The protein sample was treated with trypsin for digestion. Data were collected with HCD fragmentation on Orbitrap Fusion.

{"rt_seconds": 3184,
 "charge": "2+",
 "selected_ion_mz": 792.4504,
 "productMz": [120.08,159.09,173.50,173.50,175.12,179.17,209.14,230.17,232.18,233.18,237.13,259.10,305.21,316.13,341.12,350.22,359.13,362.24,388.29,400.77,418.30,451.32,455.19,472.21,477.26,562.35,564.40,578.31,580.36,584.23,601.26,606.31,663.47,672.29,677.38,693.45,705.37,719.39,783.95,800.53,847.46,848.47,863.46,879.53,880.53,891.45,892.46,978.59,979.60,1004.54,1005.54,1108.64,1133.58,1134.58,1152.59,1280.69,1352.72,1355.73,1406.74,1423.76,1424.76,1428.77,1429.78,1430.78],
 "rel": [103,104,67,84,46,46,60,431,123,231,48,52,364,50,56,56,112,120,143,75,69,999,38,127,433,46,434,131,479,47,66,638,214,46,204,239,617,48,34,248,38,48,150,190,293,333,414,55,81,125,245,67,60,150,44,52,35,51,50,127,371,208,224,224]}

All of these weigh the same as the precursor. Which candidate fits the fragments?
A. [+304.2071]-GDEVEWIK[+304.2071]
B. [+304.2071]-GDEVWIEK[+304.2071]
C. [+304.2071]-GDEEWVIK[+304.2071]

B fits best. Matched b and y ions per candidate: 9 for A, 12 for B and 8 for C.

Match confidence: near certain, 99%
Peak annotations:
* 159.09 = W immonium
* 305.21 = tag ion
* 362.24 = b(1)
* 451.32 = y(1)
* 477.26 = b(2)
* 562.35 = y(2)-H2O
* 578.31 = a(3)
* 580.36 = y(2)
* 606.31 = b(3)
* 677.38 = a(4)
* 693.45 = y(3)
* 705.37 = b(4)
* 863.46 = a(5)
* 879.53 = y(4)
* 891.45 = b(5)
* 978.59 = y(5)
* 1004.54 = b(6)
* 1133.58 = b(7)